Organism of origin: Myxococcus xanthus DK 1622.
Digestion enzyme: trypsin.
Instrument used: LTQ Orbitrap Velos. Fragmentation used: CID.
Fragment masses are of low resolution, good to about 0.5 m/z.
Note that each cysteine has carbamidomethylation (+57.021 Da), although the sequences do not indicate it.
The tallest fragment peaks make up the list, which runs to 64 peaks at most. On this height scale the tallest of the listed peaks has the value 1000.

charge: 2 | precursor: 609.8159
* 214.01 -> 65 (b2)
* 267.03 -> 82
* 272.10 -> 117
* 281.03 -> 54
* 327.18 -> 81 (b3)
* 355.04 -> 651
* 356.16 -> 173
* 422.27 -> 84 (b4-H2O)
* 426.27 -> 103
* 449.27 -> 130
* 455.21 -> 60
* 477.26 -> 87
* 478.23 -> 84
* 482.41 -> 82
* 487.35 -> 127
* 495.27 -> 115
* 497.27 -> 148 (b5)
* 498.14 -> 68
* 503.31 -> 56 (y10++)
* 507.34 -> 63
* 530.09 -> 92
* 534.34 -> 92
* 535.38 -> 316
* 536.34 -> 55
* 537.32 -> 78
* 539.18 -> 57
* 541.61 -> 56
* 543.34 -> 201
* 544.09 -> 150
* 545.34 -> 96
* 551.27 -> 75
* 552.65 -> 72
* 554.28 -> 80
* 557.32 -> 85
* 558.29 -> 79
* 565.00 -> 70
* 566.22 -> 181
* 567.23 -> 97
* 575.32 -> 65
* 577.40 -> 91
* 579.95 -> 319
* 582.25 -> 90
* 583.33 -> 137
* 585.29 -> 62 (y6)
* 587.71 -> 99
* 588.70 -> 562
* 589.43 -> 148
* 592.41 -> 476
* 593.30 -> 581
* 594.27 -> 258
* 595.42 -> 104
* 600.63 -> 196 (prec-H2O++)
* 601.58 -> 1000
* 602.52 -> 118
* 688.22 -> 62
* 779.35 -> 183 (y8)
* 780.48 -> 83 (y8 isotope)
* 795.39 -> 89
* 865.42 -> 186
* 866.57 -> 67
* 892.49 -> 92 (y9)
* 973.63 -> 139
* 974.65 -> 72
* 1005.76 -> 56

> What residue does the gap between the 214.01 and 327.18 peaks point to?
Subtraction gives 113.17, which matches the residue mass of leucine or isoleucine (L/I) (113.08).

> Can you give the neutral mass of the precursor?
1217.617 Da, from (m/z − 1.00728) × 2.

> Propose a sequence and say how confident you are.
#1 VNLIGHSHGGLD	very high, 99%

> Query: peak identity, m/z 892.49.
That's y9 at m/z 892.49, in other words the last 9 residues (IGHSHGGLD), charge 1+.

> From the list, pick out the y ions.
y6, y8, y9 and y10.

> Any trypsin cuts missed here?
The peptide contains none.